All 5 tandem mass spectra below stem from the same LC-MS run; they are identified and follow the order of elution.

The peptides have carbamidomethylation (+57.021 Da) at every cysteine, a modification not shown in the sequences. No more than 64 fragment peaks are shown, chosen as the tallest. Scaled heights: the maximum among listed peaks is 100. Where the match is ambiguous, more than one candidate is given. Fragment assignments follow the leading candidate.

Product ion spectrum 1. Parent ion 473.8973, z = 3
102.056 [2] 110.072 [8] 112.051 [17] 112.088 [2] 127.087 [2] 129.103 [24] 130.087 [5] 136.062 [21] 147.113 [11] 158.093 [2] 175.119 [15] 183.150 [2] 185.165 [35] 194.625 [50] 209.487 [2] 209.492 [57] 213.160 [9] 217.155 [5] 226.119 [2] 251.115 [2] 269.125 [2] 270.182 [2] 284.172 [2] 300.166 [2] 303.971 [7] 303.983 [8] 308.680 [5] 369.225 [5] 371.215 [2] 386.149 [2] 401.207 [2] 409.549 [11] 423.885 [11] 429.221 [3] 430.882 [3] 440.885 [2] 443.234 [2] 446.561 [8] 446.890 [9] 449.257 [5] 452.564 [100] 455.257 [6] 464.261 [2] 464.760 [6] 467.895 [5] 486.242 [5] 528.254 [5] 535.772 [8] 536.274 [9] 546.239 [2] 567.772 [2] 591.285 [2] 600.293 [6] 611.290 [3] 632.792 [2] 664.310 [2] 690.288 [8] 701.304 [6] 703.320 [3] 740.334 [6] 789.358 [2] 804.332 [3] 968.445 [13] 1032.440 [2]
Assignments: 175.12 [y1] | 194.63 [y3^2] | 308.68 [y5^2] | 567.77 [y10^2] | 430.88 [y11^3] | 528.25 [b5] | 804.33 [b7] | 1032.44 [b9] | 158.09 [y1-17] | 371.22 [y3-17] | 486.24 [y4-17] | 300.17 [y5-17^2] | 535.77 [y10-64^2] | 269.13 [b2-17] | 611.29 [b6-64] | 740.33 [b7-64] | 968.45 [b9-64] | 102.06 [a1] | 452.56 [parent-64^3] | 467.90 [parent-18^3] | 112.09 [imm. R-17] | 536.27 [y10-64^2 13C]
Candidate: ERANGM(+15.99)ELDGRR, probable
Cleavages seen: 6 of 11
Observed mass: 1418.670 Da

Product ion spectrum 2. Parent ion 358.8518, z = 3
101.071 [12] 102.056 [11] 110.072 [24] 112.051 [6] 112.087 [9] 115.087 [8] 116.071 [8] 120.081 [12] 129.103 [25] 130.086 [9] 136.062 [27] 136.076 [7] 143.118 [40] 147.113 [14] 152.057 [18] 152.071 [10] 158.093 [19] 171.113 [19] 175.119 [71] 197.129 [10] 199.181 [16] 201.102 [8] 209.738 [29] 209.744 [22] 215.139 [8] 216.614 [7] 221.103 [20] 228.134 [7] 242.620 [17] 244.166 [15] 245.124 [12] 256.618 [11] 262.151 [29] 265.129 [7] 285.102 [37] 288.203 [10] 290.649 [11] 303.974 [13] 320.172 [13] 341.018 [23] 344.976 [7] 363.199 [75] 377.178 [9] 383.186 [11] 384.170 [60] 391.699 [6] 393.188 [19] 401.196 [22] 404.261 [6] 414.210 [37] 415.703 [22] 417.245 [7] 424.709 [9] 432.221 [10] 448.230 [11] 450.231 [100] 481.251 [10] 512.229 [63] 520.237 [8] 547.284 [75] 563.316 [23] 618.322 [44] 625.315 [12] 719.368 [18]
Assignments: 175.12 [y1] | 262.15 [y2] | 363.20 [y3] | 450.23 [y4] | 563.32 [y5] | 285.10 [b2] | 384.17 [b3] | 512.23 [b4] | 256.62 [b4^2] | 625.32 [b5] | 158.09 [y1-17] | 245.12 [y2-17] | 432.22 [y4-18] | 216.61 [y4-18^2] | 221.10 [b2-64] | 320.17 [b3-64] | 448.23 [b4-64] | 228.13 [internal VQ] | 101.07 [imm. Q] | 110.07 [imm. H] | 112.09 [imm. R-17]
Candidate: M(+15.99)HVQLSTSR, secure
Cleavages seen: 7 of 8
Observed mass: 1073.534 Da

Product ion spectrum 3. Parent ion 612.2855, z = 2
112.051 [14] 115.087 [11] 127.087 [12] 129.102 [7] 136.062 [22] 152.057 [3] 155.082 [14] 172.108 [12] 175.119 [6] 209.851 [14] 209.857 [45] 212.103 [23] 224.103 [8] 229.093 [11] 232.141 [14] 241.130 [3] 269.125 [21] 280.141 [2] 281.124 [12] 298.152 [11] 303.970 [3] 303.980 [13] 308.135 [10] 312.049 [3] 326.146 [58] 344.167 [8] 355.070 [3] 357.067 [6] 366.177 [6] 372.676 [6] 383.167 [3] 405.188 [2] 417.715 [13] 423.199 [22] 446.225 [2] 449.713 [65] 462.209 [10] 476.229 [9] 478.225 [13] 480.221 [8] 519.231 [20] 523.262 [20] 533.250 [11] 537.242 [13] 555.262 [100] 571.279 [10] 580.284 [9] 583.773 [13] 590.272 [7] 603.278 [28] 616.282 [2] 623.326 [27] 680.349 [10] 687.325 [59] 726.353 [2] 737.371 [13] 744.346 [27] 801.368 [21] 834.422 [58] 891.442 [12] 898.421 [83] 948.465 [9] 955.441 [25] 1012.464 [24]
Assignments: 175.12 [y1] | 232.14 [y2] | 476.23 [y4] | 533.25 [y5] | 590.27 [y6] | 687.33 [y7] | 344.17 [y7^2] | 744.35 [y8] | 372.68 [y8^2] | 801.37 [y9] | 898.42 [y10] | 449.71 [y10^2] | 955.44 [y11] | 478.23 [y11^2] | 1012.46 [y12] | 555.26 [y13^2] | 583.77 [y14^2] | 212.10 [b3] | 269.13 [b4] | 326.15 [b5] | 423.20 [b6] | 480.22 [b7] | 537.24 [b8] | 623.33 [y7-64] | 680.35 [y8-64] | 737.37 [y9-64] | 834.42 [y10-64] | 417.72 [y10-64^2] | 891.44 [y11-64] | 446.23 [y11-64^2] | 948.47 [y12-64] | 523.26 [y13-64^2] | 308.14 [b5-18] | 405.19 [b6-18] | 462.21 [b7-18] | 519.23 [b8-18] | 616.28 [b9-18] | 241.13 [a4] | 298.15 [a5] | 580.28 [parent-64^2] | 603.28 [parent-18^2] | 127.09 [internal GP-28] | 155.08 [internal GP] | 366.18 [internal PGGPG]
Candidate: GGPGGPGGPGGPM(+15.99)GR, secure
Cleavages seen: 13 of 14
Protein match: RNA-binding protein EWS (Ewsr1, Q61545)
Observed mass: 1222.556 Da

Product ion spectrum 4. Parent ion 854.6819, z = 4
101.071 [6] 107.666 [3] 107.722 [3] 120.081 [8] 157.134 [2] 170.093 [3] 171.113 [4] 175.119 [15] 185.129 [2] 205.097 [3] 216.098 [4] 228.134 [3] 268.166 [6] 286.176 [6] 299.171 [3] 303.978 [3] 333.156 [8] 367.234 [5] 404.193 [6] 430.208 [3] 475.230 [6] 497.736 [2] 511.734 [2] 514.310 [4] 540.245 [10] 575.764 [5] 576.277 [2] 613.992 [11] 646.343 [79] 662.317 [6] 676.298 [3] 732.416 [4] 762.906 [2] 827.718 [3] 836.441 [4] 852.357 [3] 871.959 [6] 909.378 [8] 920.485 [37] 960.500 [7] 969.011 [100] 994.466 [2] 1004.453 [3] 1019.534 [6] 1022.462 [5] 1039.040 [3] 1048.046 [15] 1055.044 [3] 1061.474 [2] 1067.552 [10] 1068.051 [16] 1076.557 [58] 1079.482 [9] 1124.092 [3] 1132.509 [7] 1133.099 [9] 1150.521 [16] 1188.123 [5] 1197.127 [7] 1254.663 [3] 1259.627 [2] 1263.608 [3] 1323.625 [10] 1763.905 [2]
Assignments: 175.12 [y1] | 514.31 [y4] | 732.42 [y6] | 1254.66 [y12] | 762.91 [y14^2] | 836.44 [y15^2] | 871.96 [y16^2] | 920.49 [y17^2] | 613.99 [y17^3] | 969.01 [y18^2] | 646.34 [y18^3] | 1019.53 [y19^2] | 1048.05 [y20^2] | 1076.56 [y21^2] | 1133.10 [y22^2] | 1197.13 [y24^2] | 205.10 [b2] | 333.16 [b3] | 404.19 [b4] | 475.23 [b5] | 576.28 [b6] | 852.36 [b8] | 909.38 [b9] | 1022.46 [b10] | 1079.48 [b11] | 1150.52 [b12] | 1263.61 [b13] | 960.50 [y18-17^2] | 1039.04 [y20-18^2] | 1067.55 [y21-18^2] | 1068.05 [y21-17^2] | 1124.09 [y22-18^2] | 1188.12 [y24-18^2] | 1004.45 [b10-18] | 1061.47 [b11-18] | 1132.51 [b12-18] | 994.47 [a10] | 157.13 [internal AI-28] | 171.11 [internal GI] | 185.13 [internal AI] | 216.10 [internal GGT] | 228.13 [internal GIG] | 299.17 [internal GIGA] | 430.21 [internal PAFN] | 101.07 [imm. Q] | 120.08 [imm. F]
Candidate: FGQAATM(+15.99)EGIGAIGGTPPAFNRPAPGAEFAPNKR via the M+1 peak, probable
Cleavages seen: 22 of 33
Observed mass: 3414.698 Da (M+1 peak)

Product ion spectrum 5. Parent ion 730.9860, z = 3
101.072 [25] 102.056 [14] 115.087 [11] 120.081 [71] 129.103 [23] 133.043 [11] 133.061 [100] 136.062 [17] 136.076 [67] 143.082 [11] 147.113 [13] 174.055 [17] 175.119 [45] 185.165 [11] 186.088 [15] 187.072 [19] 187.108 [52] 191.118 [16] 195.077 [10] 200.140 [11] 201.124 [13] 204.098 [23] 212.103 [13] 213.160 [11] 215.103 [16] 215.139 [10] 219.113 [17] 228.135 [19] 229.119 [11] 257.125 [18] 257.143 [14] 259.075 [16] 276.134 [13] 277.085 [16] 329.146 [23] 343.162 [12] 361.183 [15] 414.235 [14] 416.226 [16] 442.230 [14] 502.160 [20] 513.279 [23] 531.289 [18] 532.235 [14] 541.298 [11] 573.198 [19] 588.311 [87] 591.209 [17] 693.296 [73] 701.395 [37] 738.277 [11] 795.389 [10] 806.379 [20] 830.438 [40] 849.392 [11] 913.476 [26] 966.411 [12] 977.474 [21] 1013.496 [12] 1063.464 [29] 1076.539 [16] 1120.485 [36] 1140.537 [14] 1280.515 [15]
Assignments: 175.12 [y1] | 361.18 [y3] | 531.29 [y5] | 588.31 [y6] | 701.40 [y7] | 830.44 [y8] | 977.47 [y9] | 1140.54 [y10] | 277.09 [b2] | 591.21 [b5] | 738.28 [b6] | 513.28 [y5-18] | 257.14 [y5-18^2] | 913.48 [y9-64] | 1076.54 [y10-64] | 259.08 [b2-18] | 502.16 [b4-18] | 573.20 [b5-18] | 102.06 [a1] | 228.14 [internal LGG] | 101.07 [imm. Q] | 120.08 [imm. F] | 136.08 [imm. Y]
Candidate: EM(+15.99)QDAFQNAYM(+15.99)ELGGLGER, secure
Cleavages seen: 11 of 18
Protein match: Sodium/potassium-transporting ATPase subunit alpha-2 (Atp1a2, Q6PIE5)
Observed mass: 2189.936 Da

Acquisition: This one is from Mus musculus. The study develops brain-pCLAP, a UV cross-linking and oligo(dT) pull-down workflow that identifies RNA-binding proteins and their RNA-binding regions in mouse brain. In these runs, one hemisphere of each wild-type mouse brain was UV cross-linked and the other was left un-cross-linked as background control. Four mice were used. Experimental condition: material: brain hemisphere dissociated cells; genotype: wild type (R6/2 littermate); treatment: UV cross-linked (254 nm); extract: oligo(dT) pull-down of RNA-bound peptides; method: Q Exactive HF, C18 nanoLC, DDA. Digestion: trypsin. Spectra were acquired by HCD fragmentation.